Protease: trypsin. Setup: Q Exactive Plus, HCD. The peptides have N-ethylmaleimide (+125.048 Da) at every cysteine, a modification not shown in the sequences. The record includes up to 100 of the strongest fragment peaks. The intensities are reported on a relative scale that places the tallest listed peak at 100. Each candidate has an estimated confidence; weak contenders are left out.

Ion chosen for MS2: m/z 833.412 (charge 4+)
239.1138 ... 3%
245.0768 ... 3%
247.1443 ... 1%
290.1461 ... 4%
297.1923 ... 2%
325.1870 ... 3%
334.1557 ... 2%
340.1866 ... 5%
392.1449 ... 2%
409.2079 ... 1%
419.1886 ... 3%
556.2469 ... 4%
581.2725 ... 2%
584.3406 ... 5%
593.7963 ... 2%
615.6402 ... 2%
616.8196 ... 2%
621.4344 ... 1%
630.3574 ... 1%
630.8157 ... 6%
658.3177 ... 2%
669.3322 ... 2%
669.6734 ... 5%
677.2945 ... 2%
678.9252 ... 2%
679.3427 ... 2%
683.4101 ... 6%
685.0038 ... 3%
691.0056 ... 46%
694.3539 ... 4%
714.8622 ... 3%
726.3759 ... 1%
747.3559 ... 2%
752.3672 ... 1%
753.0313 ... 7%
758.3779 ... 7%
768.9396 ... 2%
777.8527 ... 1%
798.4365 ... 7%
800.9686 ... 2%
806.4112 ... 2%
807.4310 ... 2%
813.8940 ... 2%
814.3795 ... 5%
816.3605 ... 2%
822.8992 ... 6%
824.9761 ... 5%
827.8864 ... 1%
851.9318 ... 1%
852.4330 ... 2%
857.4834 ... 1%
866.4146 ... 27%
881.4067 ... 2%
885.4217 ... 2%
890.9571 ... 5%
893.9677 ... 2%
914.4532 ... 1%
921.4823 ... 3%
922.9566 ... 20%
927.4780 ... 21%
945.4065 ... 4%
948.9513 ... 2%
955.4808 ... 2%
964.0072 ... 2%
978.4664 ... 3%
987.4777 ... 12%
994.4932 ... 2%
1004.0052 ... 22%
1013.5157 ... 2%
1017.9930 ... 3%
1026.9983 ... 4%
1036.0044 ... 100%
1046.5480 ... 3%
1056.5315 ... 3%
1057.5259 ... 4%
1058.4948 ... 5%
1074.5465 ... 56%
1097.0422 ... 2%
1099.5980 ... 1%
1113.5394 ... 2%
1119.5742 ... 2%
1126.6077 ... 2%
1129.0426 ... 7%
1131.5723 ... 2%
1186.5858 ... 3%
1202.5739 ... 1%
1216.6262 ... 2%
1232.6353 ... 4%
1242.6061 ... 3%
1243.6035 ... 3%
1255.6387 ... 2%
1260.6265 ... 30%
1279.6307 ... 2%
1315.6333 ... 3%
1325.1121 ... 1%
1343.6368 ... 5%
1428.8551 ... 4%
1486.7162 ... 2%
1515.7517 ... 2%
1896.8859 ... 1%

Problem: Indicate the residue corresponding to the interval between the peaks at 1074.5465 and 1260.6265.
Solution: With a residue mass of 186.0793, tryptophan (W) matches the gap of 186.0800.

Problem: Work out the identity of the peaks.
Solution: 1036.00 y17(2+), 1074.55 b9, 691.01 y17(3+), 1260.63 b10, 866.41 y14(2+), 1004.01 y17-CH4SO(2+), 927.48 b8, 922.96 y15(2+), 987.48 y16(2+), 753.03 y18(3+), 758.38 y12(2+), 798.44 b7, 1129.04 y18(2+), 822.90 y13(2+), 630.82 b10(2+), 683.41 b6, 340.19 b3-NH3, 890.96 y15-CH4SO(2+), 584.34 b5, 1058.49 y8, 814.38 y13-NH3(2+), 556.25 y4, 945.41 y7, 1027.00 y17-H2O(2+), 290.15 y2, 1232.64 a10, 1057.53 b9-NH3, 1315.63 y10, 1056.53 b9-H2O, 1046.55 a9, 714.86 y11(2+), 1243.60 b10-NH3, 1242.61 b10-H2O, 245.08 DE internal, 1186.59 y9, 419.19 y3, 978.47 y16-H2O(2+), 955.48 y16-CH4SO(2+), 1486.72 b12, 813.89 y13-H2O(2+), 816.36 y6, 669.33 y5, 615.64 y15(3+), 334.16 FW internal, 881.41 y7-CH4SO, 593.80 y9(2+), 658.32 y10(2+), 1515.75 y12, 994.49 y8-CH4SO, 392.14 DEF internal, 679.34 b11(2+), 1097.04 y18-CH4SO(2+), 1202.57 y19(2+), 726.38 y12-CH4SO(2+), 752.37 y6-CH4SO

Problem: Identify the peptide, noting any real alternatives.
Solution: KLDNIVDEFWPEISESIEKIEM(ox)LHEDR, firm

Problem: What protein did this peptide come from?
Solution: 26S proteasome non-ATPase regulatory subunit 1 (Rpn2, Q9V3P6), residues 27 to 53.